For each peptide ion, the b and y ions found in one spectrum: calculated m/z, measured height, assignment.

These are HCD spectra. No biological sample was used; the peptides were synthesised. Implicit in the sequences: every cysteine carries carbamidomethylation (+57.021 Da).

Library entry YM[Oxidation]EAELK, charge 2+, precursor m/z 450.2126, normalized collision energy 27
147.113 : 25 = y1
260.197 : 52 = y2
311.106 : 32 = b2
368.681 : 8 = y6(2+)
389.239 : 5 = y3
440.149 : 9 = b3
460.277 : 21 = y4
511.186 : 8 = b4
589.319 : 100 = y5
640.228 : 9 = b5
736.355 : 61 = y6
753.312 : 1 = b6

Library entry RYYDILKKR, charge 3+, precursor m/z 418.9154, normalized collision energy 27
175.119 : 13 = y1
216.158 : 5 = y3(2+)
272.700 : 17 = y4(2+)
299.635 : 1 = b4(2+)
303.214 : 18 = y2
320.172 : 4 = b2
329.242 : 43 = y5(2+)
386.756 : 1 = y6(2+)
431.309 : 58 = y3
468.287 : 1 = y7(2+)
483.235 : 6 = b3
540.814 : 3 = b8(2+)
544.393 : 37 = y4
549.819 : 4 = y8(2+)
598.262 : 100 = b4
657.477 : 3 = y5
711.346 : 37 = b5
772.504 : 2 = y6
824.430 : 10 = b6
935.567 : 1 = y7
952.525 : 2 = b7

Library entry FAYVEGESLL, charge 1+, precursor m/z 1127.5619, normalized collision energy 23
219.113 : 2 = b2
245.186 : 1 = y2
332.218 : 2 = y3
382.176 : 23 = b3
461.261 : 1 = y4
481.245 : 23 = b4
518.282 : 9 = y5
610.287 : 52 = b5
647.325 : 49 = y6
667.309 : 24 = b6
746.393 : 21 = y7
796.351 : 100 = b7
883.383 : 80 = b8
909.456 : 19 = y8
980.494 : 2 = y9
996.467 : 91 = b9

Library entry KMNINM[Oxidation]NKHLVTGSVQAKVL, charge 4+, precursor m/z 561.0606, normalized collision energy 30
132.102 : 96 = y1
231.170 : 15 = y2
329.218 : 19 = y6(2+)
359.265 : 26 = y3
430.302 : 68 = y4
528.938 : 22 = b14(3+)
558.361 : 100 = y5
564.276 : 49 = b9(2+)
620.818 : 80 = b10(2+)
661.367 : 17 = y18(3+)
670.352 : 45 = b11(2+)
671.024 : 14 = b18(3+)
720.876 : 26 = b12(2+)
749.387 : 31 = b13(2+)
792.903 : 96 = b14(2+)
801.483 : 19 = y8
842.437 : 32 = b15(2+)
902.531 : 18 = y9
941.985 : 26 = b17(2+)

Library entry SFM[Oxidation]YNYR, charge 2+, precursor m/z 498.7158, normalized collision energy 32
175.119 : 12 = y1
235.108 : 22 = b2
338.182 : 19 = y2
381.666 : 7 = y5(2+)
382.143 : 8 = b3
452.225 : 22 = y3
455.200 : 8 = y6(2+)
615.289 : 100 = y4
762.324 : 67 = y5
909.392 : 1 = y6